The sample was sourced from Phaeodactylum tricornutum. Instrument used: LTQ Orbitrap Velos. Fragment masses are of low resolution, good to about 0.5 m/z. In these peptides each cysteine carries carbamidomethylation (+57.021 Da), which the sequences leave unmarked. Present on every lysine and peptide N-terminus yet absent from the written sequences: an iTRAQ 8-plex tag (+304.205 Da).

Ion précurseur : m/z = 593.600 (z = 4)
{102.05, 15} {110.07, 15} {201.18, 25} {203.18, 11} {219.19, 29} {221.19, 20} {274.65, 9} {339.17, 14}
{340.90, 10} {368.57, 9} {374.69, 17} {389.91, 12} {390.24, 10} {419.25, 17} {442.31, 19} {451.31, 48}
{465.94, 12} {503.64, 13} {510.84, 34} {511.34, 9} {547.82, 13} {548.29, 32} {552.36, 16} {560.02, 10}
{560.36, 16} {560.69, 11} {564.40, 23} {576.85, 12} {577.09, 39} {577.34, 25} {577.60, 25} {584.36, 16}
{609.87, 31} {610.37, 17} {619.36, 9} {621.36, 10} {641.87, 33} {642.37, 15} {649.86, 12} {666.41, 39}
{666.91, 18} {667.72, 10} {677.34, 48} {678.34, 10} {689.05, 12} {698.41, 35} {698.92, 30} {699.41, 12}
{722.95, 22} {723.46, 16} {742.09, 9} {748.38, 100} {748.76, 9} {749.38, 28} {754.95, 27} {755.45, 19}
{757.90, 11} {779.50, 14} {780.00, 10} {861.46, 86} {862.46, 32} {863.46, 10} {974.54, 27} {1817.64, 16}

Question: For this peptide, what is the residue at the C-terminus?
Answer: K = lysine.

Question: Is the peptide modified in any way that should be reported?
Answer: Yes. Modification(s): oxidation on M1 and oxidation on M6.

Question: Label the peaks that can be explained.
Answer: 451.31: y1; 564.40: y2; 577.34: b4^2; 584.36: b10^3; 609.87: y9^2; 621.36: y3; 666.41: y10^2; 748.38: b7^2; 974.54: y7

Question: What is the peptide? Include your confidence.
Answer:
1) M[Oxidation]RKLPM[Oxidation]PGAQGLK (85%)
2) M[Oxidation]RKLP[Oxidation]MPGAQGLK (15%)
The fragments leave the site open.

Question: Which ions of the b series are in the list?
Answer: b4, b7 and b10.

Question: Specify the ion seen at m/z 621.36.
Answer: Ion y3 is the peak at m/z 621.36: the last 3 residues (GLK), charge 1+.

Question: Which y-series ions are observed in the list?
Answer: y1, y2, y3, y7, y9 and y10.